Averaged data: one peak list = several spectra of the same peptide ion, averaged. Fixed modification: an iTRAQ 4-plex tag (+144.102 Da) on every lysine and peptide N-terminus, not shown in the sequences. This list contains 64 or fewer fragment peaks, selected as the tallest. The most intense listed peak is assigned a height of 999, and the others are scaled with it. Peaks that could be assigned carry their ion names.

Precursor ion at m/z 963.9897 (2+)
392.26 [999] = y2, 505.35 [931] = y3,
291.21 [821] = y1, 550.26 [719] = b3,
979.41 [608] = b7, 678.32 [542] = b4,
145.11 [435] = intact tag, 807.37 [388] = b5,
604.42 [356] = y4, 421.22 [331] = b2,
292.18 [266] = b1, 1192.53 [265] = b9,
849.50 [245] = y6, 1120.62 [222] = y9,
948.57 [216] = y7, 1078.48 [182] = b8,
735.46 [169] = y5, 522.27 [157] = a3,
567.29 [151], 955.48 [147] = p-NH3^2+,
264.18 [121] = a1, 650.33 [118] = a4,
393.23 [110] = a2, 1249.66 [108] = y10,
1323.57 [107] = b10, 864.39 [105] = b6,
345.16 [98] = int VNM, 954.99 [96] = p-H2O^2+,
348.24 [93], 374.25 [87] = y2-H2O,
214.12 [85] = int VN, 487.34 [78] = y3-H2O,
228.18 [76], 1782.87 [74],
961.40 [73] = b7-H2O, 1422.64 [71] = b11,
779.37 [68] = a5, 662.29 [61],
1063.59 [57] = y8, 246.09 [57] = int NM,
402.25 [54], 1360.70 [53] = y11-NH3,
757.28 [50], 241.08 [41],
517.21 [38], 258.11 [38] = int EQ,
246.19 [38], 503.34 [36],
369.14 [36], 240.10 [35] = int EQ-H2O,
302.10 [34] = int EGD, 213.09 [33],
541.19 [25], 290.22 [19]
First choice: FEEQEGDVNMVLTK
ID confidence: confident, 99%
Also possible: none
Modifications: only the fixed ones; Chemical formula: C78[13C]6H135N19[15N]2O28S; Calculated mass: 1925.9648 Da; Share of listed intensity explained: 92%; Bonds covered: 13 of 13; Residues whose order the peaks leave open: none

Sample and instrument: The sample was prepared from Plasmodium falciparum. Precursor fragmentation: HCD.